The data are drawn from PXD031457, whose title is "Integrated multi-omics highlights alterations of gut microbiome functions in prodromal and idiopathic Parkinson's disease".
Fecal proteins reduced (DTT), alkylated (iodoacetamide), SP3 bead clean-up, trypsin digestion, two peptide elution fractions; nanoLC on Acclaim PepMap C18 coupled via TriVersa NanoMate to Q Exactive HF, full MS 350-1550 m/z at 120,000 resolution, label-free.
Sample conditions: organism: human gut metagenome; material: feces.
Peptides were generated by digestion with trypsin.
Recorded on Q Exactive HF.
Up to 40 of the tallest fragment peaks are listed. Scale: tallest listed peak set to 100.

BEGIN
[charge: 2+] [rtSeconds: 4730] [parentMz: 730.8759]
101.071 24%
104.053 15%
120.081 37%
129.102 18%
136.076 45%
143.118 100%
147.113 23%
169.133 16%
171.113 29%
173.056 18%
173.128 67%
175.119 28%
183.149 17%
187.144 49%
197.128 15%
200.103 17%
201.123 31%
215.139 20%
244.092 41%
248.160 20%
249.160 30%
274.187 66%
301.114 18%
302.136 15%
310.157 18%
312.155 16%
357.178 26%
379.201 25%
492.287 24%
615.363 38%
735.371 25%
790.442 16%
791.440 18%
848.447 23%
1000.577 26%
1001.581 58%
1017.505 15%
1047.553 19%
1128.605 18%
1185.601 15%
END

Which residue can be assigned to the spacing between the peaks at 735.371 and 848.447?
The spacing comes out at 113.076. That corresponds to leucine or isoleucine (L/I), residue mass 113.084.

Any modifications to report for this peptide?
None to report.

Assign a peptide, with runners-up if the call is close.
GIDGAAQINEIMTK (high)

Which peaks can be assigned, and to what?
imm Q = 101.071, imm M = 104.053, y1-H2O = 129.102, a2 = 143.118, y1 = 147.113, b2 = 171.113, internal GAA = 200.103, internal DGA = 244.092, y2 = 248.160, internal INE = 357.178, y3 = 379.201, y4 = 492.287, y6 = 735.371, y7 = 848.447, y9 = 1047.553

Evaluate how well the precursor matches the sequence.
Theory gives m/z 730.8743; the error is then +2.2 ppm.

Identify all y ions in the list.
y1, y2, y3, y4, y6, y7 and y9.

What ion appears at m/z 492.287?
The annotation at m/z 492.287 is y4, which stands for the last 4 residues (IMTK), charge 1+.

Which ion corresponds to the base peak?
m/z 143.118 = a2; the first 2 residues (GI), charge 1+, minus CO.